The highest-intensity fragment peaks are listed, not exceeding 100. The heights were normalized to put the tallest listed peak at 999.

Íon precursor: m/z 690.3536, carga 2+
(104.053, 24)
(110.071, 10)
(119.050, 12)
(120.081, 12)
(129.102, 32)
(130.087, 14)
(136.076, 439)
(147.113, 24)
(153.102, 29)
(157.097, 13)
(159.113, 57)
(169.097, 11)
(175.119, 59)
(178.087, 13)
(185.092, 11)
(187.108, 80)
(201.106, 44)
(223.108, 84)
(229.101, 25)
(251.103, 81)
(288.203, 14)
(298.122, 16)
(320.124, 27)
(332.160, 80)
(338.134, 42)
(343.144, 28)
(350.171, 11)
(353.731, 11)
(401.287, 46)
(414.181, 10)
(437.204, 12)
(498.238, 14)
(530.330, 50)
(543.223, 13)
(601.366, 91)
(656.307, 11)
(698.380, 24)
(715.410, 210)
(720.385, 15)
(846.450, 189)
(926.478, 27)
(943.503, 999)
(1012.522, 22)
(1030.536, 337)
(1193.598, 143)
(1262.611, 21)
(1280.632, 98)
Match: VSYSPMNAELLR
Conf.: 0.99
Precursor error: +0.8 ppm; Bond coverage: 11 of 11; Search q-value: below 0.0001; Neutral mass: 1378.693 Da
Peak assignments:
ion	m/z
y1 +R	175.119
y2 +L	288.203
y3 +L	401.287
y4 +E	530.330
y5 +A	601.366
y6 +N	715.410
y7 +M	846.450
y8 +P	943.503
y9 +S	1030.536
y10 +Y	1193.598
y11 +S	1280.632
b2 +VS	187.108
b3 +Y	350.171
b4 +S	437.204
y6-17	698.380
y8-17	926.478
y9-18	1012.522
y11-18	1262.611
b2-18	169.097
b3-18	332.160
a2	159.113
internal SP-28	157.097
internal SP	185.092
internal PM-28	201.106
internal SY-28	223.108
internal PM	229.101
internal SY	251.103
internal SYS-18	320.124
internal SYS	338.134
internal PMN	343.144
internal PMNA	414.181
internal PMNAE	543.223
internal PMNAEL	656.307
imm. M	104.053
imm. Y	136.076

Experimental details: Sample species: Schistosoma mansoni. Recorded for this sample: material: esophageal fragment; time: adult, 45 days after mouse infection. Protein cleavage by trypsin.